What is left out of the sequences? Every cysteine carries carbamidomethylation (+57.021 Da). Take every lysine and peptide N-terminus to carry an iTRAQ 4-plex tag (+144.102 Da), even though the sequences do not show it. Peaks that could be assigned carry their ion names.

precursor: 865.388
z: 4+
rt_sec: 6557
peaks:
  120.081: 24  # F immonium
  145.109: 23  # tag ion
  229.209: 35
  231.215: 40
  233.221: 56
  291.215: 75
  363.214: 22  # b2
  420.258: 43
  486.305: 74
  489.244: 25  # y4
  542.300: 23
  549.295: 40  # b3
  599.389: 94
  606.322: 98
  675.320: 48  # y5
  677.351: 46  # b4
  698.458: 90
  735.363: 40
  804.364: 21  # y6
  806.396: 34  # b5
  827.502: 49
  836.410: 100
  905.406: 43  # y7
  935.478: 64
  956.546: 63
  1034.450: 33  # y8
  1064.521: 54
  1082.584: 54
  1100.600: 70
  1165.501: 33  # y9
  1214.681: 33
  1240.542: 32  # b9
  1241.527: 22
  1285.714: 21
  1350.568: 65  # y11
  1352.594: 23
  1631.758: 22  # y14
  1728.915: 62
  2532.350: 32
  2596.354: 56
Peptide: AFWQEN(+0.98)GFDIESEEPAIGQMETEWAENR
Confidence: leaning
Measured neutral mass: 3457.523 Da

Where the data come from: Source species: Neisseria gonorrhoeae. Recorded for this sample: material: cells; medium: GC agar; time: 20 h growth; extract: whole-cell lysate, tryptic peptides; itraq channels: reference strain ATCC 49226 (114) and three cephalosporin-resistant clinical isolates (115, 116, 117). The digesting enzyme was trypsin. Run on Q Exactive.